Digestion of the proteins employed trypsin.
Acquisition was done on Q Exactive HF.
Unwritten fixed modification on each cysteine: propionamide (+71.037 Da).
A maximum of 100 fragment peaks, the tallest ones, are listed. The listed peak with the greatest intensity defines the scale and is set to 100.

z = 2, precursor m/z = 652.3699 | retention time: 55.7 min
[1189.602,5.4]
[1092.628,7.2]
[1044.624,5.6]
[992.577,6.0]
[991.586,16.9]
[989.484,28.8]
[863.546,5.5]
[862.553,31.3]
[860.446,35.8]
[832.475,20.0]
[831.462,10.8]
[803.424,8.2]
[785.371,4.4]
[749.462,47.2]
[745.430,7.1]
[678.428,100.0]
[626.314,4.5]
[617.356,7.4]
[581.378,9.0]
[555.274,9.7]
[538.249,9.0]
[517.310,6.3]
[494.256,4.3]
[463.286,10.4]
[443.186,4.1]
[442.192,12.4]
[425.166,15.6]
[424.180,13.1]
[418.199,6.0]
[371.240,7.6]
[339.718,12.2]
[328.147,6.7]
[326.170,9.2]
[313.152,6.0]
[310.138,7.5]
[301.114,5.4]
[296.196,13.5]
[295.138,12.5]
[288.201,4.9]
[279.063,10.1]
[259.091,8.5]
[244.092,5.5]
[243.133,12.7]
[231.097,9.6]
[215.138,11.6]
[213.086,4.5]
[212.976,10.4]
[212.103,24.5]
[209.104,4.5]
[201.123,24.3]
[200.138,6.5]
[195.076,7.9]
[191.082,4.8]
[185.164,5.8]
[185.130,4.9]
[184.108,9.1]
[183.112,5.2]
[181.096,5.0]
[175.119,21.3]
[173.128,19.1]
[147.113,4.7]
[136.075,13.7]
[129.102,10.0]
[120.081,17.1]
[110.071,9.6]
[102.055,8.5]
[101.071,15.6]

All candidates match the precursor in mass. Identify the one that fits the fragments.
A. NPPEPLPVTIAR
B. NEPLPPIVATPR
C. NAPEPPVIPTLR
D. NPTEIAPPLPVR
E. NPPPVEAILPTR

Answer: D

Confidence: high
Assigned peaks: 102.06 [immonium E] | 175.12 [y1] | 184.11 [a2] | 185.13 [internal-IA] | 195.08 [b2-NH3] | 212.10 [b2] | 213.09 [internal-TE-H2O] | 215.14 [internal-EI-CO] | 231.10 [internal-TE] | 243.13 [internal-EI] | 295.14 [b3-H2O] | 313.15 [b3] | 339.72 [y6(2+)] | 371.24 [y3] | 424.18 [b4-H2O] | 425.17 [b4-NH3] | 442.19 [b4] | 538.25 [b5-NH3] | 555.27 [b5] | 581.38 [y5] | 626.31 [b6] | 678.43 [y6] | 749.46 [y7] | 862.55 [y8] | 991.59 [y9] | 1092.63 [y10]
Likely also present: ISIEGGETEVIR [z=2] - 201.12 [b2] | 288.20 [y2] | 803.42 [y7] | 860.45 [y8] | 989.48 [y9] | 1189.60 [y11]